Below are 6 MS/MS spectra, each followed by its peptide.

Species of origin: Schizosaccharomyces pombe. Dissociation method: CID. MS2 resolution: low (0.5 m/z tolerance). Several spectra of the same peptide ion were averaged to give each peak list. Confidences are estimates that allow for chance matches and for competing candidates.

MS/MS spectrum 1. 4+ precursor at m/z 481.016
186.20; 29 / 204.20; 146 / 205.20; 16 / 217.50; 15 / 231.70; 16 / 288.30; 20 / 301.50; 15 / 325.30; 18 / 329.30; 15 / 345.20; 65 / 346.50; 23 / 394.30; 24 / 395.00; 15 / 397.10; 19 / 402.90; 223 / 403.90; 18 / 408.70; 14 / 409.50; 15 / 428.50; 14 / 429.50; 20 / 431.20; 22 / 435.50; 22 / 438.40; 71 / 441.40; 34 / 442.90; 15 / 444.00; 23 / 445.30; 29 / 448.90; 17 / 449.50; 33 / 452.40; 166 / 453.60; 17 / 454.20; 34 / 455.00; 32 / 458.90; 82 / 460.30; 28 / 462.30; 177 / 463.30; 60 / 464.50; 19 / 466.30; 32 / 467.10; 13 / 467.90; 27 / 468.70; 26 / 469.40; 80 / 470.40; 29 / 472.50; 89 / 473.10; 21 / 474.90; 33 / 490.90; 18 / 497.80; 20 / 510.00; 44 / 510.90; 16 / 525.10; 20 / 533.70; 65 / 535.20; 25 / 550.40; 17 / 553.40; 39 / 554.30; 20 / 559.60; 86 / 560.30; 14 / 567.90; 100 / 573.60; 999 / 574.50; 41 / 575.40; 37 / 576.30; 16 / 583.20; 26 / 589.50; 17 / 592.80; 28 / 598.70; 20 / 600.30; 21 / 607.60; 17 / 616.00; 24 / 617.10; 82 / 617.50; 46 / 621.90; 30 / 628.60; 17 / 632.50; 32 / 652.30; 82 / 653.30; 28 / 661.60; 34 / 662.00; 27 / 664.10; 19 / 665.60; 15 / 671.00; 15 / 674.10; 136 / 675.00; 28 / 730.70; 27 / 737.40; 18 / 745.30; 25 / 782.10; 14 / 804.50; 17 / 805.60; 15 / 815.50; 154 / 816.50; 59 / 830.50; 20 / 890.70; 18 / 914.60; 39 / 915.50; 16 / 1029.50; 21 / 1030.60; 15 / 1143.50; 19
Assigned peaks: 204.20 is y2 +GK, 600.30 is y6, 510.00 is y9²⁺ +YVR, 559.60 is y10²⁺ +V, 617.10 is y11²⁺ +D, 674.10 is y12²⁺ +N, 462.30 is b4, 402.90 is b7²⁺ +IND, 452.40 is b8²⁺ +V, 573.60 is b15³⁺, 186.20 is y2-H2O, 445.30 is b4-NH3, 652.30 is b11-H2O²⁺, 463.30 is b4 M+1
First choice: RPAHINDVYVRPAIDGK 0.99

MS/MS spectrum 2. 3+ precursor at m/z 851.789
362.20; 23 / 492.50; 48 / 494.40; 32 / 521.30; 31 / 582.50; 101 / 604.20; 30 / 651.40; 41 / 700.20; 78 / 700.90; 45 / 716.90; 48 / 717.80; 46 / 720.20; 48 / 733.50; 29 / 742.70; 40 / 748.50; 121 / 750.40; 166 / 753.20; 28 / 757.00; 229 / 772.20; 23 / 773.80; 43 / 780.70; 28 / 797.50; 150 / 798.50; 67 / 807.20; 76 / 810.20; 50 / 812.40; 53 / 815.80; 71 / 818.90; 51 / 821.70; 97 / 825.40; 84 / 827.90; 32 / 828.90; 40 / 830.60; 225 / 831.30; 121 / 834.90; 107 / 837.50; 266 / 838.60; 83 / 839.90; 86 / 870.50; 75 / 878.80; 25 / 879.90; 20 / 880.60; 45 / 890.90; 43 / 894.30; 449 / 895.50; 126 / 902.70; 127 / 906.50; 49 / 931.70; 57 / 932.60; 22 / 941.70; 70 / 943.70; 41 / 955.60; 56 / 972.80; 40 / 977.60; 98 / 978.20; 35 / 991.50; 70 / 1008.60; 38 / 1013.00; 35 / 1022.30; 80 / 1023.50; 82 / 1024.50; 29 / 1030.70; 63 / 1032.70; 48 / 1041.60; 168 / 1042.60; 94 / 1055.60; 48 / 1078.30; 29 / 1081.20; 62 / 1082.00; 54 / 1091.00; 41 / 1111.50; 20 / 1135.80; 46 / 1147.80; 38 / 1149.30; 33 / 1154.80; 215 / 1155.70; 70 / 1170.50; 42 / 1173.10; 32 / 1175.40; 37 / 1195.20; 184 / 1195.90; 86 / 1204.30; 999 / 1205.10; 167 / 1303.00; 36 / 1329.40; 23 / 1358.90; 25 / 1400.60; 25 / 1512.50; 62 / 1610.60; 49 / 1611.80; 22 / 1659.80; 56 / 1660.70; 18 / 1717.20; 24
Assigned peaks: 750.40 is y6, 837.50 is y7 +S, 894.30 is y8 +G, 1041.60 is y9 +F, 807.20 is y15²⁺, 582.50 is b6, 797.50 is b9 +SGA, 1111.50 is b13, 757.00 is b17²⁺, 1659.80 is b18 +F, 830.60 is b18²⁺, 902.70 is b20²⁺ +GS, 1204.30 is b25²⁺, 1023.50 is y9-H2O, 977.60 is y20-H2O²⁺, 494.40 is b5-NH3, 651.40 is b7-H2O, 821.70 is b18-H2O²⁺, 1195.20 is b25-H2O²⁺, 1154.80 is y10 or b24²⁺, 798.50 is b9 M+1, 838.60 is y7 M+1, 1024.50 is y9-H2O M+1, 1042.60 is y9 M+1, 1660.70 is b18 M+1
First choice: LAINVASGAGSGLC[Carbamidomethyl]GALFGSPFFLVK 0.90

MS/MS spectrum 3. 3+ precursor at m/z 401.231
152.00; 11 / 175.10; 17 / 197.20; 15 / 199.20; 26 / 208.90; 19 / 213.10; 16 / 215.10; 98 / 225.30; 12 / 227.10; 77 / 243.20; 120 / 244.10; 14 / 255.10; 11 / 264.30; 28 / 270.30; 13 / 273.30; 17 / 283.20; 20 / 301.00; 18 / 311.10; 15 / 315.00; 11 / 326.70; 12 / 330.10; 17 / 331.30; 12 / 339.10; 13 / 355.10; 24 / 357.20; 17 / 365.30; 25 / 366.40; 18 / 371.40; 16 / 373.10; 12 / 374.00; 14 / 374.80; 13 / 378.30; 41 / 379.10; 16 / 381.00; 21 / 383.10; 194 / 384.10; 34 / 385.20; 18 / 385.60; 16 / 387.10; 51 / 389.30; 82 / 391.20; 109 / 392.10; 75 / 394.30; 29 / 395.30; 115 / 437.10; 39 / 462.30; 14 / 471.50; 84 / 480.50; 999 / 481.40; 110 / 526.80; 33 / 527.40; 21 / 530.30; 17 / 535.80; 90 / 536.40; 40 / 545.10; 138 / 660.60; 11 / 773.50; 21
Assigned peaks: 773.50 is y6, 387.10 is y6²⁺, 437.10 is y7²⁺ +V, 480.50 is y8²⁺ +S, 243.20 is b2 +LE, 527.40 is y4-H2O, 378.30 is y6-H2O²⁺, 471.50 is y8-H2O²⁺, 535.80 is y9-H2O²⁺, 545.10 is y9²⁺ or y4, 395.30 is precursor-H2O³⁺
First choice: LESVLDEIKR 0.99

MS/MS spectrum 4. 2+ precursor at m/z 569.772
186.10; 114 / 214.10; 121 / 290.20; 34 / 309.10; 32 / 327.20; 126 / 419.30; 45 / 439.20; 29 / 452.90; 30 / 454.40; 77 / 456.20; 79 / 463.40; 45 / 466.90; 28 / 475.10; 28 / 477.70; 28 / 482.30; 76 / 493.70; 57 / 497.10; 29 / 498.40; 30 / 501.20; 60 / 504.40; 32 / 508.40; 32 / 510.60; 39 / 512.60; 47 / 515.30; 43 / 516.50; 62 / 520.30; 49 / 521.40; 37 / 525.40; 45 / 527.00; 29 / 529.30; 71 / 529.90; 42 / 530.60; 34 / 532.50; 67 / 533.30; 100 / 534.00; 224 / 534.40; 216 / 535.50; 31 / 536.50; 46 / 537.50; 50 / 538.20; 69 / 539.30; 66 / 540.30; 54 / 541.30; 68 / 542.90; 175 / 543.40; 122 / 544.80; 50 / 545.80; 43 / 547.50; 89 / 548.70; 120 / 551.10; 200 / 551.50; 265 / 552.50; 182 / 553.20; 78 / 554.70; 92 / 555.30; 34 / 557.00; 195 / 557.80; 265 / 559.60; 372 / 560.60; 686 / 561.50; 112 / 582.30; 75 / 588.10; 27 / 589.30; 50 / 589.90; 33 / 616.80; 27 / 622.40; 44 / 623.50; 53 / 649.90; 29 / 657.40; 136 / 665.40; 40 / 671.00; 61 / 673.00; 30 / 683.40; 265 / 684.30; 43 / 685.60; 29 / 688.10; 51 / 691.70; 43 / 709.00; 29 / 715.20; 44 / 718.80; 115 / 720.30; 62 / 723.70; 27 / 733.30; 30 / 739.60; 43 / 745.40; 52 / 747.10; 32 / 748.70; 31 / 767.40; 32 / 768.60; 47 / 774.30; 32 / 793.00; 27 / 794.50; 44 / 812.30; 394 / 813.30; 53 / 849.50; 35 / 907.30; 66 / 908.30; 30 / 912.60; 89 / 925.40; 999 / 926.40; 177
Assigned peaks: 290.20 is y2 +DR, 582.30 is y4 +YE, 683.40 is y5 +T, 812.30 is y6 +E, 925.40 is y7 +L, 214.10 is b2 +NV, 327.20 is b3 +L, 456.20 is b4 +E, 720.30 is b6 +TY, 309.10 is b3-H2O, 439.20 is b4-NH3, 186.10 is a2, 560.60 is precursor-H2O²⁺, 684.30 is y5 M+1, 813.30 is y6 M+1, 926.40 is y7 M+1
First choice: NVLETYEDR 0.99

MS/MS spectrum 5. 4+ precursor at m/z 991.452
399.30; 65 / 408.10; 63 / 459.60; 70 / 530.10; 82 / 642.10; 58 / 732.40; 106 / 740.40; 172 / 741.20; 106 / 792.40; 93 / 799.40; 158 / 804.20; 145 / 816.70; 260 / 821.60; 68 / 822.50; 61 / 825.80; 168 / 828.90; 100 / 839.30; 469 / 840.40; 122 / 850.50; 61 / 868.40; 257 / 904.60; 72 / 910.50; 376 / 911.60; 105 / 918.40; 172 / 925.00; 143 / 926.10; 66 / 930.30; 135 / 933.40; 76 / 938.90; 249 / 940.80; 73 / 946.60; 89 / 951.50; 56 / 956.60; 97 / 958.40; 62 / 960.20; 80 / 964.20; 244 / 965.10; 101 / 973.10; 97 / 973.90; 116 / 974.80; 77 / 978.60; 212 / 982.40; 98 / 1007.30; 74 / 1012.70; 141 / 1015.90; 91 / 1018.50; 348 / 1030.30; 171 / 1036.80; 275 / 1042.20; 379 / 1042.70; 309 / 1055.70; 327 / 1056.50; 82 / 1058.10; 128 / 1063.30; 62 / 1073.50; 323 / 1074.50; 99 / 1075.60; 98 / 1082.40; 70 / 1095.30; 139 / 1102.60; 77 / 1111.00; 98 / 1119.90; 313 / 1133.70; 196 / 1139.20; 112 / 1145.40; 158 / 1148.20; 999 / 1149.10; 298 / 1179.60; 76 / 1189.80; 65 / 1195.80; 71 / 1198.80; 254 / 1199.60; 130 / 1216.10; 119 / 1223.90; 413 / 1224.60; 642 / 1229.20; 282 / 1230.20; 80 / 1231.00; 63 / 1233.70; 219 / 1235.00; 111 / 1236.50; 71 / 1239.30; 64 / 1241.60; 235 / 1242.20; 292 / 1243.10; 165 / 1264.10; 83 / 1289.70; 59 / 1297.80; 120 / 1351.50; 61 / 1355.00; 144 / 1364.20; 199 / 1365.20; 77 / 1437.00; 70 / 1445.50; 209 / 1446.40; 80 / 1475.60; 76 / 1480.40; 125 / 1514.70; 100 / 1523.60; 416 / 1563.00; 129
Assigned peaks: 918.40 is y8, 459.60 is y8²⁺, 868.40 is y15²⁺, 925.00 is y16²⁺ +I, 1055.70 is y18²⁺ +NF, 1119.90 is y19²⁺ +Q, 1148.20 is y20²⁺ +G, 1198.80 is y21²⁺ +T, 1242.20 is y22²⁺ +S, 1364.20 is y24²⁺ +DE, 1445.50 is y25²⁺ +Y, 964.20 is y25³⁺, 1018.50 is y26³⁺ +Y, 1042.20 is y27³⁺ +A, 1145.40 is y30³⁺ +PIV, 530.10 is b5, 740.40 is b7 +PI, 839.30 is b8 +V, 910.50 is b9 +A, 1073.50 is b10 +Y, 1236.50 is b11 +Y, 1351.50 is b12 +D, 1480.40 is b13 +E, 1058.10 is b19²⁺, 1523.60 is b27²⁺, 840.40 is b8 M+1, 911.60 is b9 M+1, 1074.50 is b10 M+1
First choice: LEDGDPIVAYYDESTGQNFIETYHGTEPGFVDEVR 0.99

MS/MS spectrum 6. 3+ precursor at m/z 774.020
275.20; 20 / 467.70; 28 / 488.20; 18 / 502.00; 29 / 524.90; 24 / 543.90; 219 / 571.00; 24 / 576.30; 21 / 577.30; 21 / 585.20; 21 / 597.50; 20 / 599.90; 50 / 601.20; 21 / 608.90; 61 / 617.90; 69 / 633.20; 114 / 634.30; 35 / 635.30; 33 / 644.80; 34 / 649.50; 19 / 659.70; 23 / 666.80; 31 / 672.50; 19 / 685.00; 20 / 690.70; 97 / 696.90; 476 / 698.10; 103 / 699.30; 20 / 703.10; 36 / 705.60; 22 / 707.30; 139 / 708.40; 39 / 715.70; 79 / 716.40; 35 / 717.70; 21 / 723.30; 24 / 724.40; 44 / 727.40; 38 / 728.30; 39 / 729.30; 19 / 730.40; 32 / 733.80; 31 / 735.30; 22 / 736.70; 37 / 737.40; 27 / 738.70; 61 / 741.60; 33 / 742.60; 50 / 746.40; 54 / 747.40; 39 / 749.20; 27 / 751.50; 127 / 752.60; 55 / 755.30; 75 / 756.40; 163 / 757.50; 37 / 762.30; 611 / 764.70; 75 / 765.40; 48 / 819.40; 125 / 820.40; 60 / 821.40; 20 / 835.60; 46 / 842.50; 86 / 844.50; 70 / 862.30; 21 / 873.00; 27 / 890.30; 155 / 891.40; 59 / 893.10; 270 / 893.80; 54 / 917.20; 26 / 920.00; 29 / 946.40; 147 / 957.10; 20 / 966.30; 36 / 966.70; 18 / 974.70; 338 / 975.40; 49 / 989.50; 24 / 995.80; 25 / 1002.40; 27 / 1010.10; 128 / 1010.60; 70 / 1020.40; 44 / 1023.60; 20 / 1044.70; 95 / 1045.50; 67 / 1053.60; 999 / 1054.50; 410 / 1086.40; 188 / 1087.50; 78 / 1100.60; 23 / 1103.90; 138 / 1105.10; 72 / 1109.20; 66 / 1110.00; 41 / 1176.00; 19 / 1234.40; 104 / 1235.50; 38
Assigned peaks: 633.20 is y6, 819.40 is y7 +W, 890.30 is y8 +A, 1086.40 is y10 +PV, 543.90 is y10²⁺, 842.50 is y15²⁺, 893.10 is y16²⁺ +T, 974.70 is y17²⁺ +Y, 1010.10 is y18²⁺ +A, 1053.60 is y19²⁺ +S, 1103.90 is y20²⁺ +T, 1234.40 is b11, 715.70 is b13²⁺ +PV, 751.50 is b14²⁺ +A, 707.30 is b13-NH3²⁺ or b13-H2O²⁺, 634.30 is y6 M+1, 820.40 is y7 M+1, 891.40 is y8 M+1, 1235.50 is b11 M+1
First choice: ITSAYTNC[Carbamidomethyl]HGEPVAWGWDGAK 0.99